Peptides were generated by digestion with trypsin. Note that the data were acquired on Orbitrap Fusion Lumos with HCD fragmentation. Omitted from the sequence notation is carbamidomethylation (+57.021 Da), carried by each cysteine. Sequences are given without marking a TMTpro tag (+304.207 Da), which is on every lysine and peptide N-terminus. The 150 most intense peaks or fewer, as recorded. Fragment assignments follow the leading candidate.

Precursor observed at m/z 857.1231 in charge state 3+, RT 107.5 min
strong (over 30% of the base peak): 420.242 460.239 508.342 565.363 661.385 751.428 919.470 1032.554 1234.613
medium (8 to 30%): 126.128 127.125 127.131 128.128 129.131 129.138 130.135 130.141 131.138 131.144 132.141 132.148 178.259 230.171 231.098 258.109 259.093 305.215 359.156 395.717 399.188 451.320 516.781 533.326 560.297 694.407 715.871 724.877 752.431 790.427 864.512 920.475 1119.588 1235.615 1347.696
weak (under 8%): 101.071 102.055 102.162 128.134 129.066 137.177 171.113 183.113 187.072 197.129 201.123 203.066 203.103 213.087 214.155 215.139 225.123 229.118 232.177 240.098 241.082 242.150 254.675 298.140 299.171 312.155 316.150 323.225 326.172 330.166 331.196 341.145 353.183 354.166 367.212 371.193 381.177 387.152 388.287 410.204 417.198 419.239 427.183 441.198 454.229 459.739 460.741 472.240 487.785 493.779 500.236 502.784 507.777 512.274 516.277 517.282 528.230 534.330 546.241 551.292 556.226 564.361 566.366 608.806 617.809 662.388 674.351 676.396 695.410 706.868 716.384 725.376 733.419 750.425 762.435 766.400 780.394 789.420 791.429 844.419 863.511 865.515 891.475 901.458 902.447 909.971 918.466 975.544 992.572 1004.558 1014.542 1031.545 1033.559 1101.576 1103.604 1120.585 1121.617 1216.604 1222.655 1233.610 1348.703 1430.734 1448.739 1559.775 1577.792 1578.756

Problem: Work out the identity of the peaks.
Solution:
451.320 y1 +K
508.342 y2 +G
254.675 y2^2
565.363 y3 +G
694.407 y4 +E
751.428 y5 +G
864.512 y6 +L
992.572 y7 +Q
1121.617 y8 +E
1222.655 y9 +T
420.242 b1 +N[Deamidated]
533.326 b2 +L
661.385 b3 +Q
790.427 b4 +E
919.470 b5 +E
1032.554 b6 +I
1119.588 b7 +S
1234.613 b8 +D
1347.696 b9 +L
1448.739 b10 +T
1577.792 b11 +E
676.396 y4-H2O
733.419 y5-H2O
367.212 y5-H2O^2
975.544 y7-NH3
487.785 y7-H2O^2
1103.604 y8-H2O
901.458 b5-H2O
902.447 b5-NH3
1014.542 b6-H2O
1101.576 b7-H2O
1216.604 b8-H2O
1430.734 b10-H2O
1559.775 b11-H2O
762.435 a4
891.475 a5
1004.558 a6
171.113 int LG
183.113 int IS-H2O
187.072 int GE
197.129 int LT-H2O
201.123 int IS
203.066 int SD
203.103 int TE-CO
213.087 int TE-H2O
214.155 int LQ-CO
215.139 int LT
229.118 int DL
231.098 int TE
240.098 int QE-H2O
241.082 int EE-H2O
242.150 int LQ
258.109 int QE
259.093 int EE
298.140 int ISD-H2O
299.171 int QLG
312.155 int EIS-H2O
316.150 int ISD
330.166 int EIS
341.145 int TEQ-H2O
353.183 int LQE-H2O
359.156 int TEQ
371.193 int LQE
387.152 int QEE
417.198 int SDLT
472.240 int LTEQ
500.236 int LQEE
101.071 Imm-Q
102.055 Imm-E
305.215 tag ion
126.128 tag reporter
127.125 tag reporter
127.131 tag reporter
128.128 tag reporter
128.134 tag reporter
129.131 tag reporter
129.138 tag reporter
130.135 tag reporter
130.141 tag reporter
131.138 tag reporter
131.144 tag reporter
132.141 tag reporter
132.148 tag reporter
534.330 b2 M+1
566.366 y3 M+1
662.388 b3 M+1
695.410 y4 M+1
752.431 y5 M+1
791.429 b4 M+1
865.515 y6 M+1
920.475 b5 M+1
1033.559 b6 M+1
1120.585 b7 M+1
1235.615 b8 M+1
1348.703 b9 M+1

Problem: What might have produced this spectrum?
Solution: N[Deamidated]LQEEISDLTEQLGEGGK (confidence 0.99)

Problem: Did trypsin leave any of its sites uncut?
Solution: No, none.

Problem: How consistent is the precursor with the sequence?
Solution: m/z calculated: 857.1211. Resulting error: +2.3 ppm.

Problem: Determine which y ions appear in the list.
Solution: y1, y2, y3, y4, y5, y6, y7, y8 and y9.